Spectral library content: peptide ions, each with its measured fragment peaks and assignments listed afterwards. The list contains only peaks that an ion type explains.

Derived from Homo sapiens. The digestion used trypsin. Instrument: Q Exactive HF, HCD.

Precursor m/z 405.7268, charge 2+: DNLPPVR
70.066 31 imm. P
72.081 15 imm. V
86.097 100 imm. L/I
88.040 11 a1
175.119 21 y1
183.150 10 int. LP-CO
197.129 3 int. PV
202.083 16 a2
211.145 4 int. LP
212.068 11 b2-H2O
213.052 14 b2-NH3
230.078 75 b2
234.651 14 y4^2
315.170 2 a3
371.241 28 y3
451.271 2 y4-NH3
468.294 67 y4
581.379 3 y5
How sure: 0.90